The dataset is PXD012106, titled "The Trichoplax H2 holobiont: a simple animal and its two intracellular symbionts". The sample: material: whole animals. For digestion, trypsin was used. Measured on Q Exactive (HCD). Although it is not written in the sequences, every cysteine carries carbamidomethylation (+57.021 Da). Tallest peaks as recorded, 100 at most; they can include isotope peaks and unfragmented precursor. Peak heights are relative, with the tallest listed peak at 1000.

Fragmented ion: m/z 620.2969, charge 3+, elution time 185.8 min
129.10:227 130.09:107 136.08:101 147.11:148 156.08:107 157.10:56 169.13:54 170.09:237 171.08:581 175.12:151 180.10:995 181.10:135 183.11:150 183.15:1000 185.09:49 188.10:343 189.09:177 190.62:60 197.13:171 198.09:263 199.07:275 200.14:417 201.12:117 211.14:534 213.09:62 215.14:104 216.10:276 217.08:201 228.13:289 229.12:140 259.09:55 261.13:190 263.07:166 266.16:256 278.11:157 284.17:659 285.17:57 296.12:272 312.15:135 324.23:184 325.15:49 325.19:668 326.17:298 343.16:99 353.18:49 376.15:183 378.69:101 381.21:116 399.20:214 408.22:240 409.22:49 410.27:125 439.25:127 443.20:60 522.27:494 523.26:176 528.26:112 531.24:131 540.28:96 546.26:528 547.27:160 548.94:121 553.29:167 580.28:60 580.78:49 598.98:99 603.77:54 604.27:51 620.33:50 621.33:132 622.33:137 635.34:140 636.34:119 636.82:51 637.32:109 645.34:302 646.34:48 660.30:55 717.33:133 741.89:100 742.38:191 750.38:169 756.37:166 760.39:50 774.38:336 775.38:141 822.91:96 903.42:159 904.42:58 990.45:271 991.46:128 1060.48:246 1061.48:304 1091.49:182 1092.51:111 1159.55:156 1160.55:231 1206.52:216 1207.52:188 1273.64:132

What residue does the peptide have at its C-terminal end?
Lysine, K.

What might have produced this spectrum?
QSPINLDTSEEVFDHK
Confidence in the match: near certain
Other contenders: -

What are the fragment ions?
147.11,y1
284.17,y2
399.20,y3
546.26,y4
645.34,y5
774.38,y6
903.42,y7
990.45,y8
1091.49,y9
1206.52,y10
603.77,y10 2+
660.30,y11 2+
717.33,y12 2+
216.10,b2
540.28,b5
129.10,y1-H2O
130.09,y1-NH3
266.16,y2-H2O
528.26,y4-H2O
756.37,y6-H2O
378.69,y6-H2O 2+
443.20,y7-H2O 2+
198.09,b2-H2O
199.07,b2-NH3
296.12,b3-NH3
408.22,b4-H2O
522.27,b5-H2O
635.34,b6-H2O
636.34,b6-NH3
750.38,b7-H2O
188.10,a2
325.19,int. PIN
343.16,int. NLD
553.29,int. PINLD
285.17,y2 M+1
547.27,y4 M+1
604.27,y10 2+ M+1
646.34,y5 M+1
775.38,y6 M+1
904.42,y7 M+1
991.46,y8 M+1
1207.52,y10 M+1

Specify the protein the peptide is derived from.
Carbonic anhydrase (TRIADDRAFT_63940, B3RXW0, Trichoplax adhaerens), residues 23 to 38.

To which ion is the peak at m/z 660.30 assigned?
m/z 660.30 is identified as y11 2+, representing the last 11 residues (LDTSEEVFDHK), charge 2+.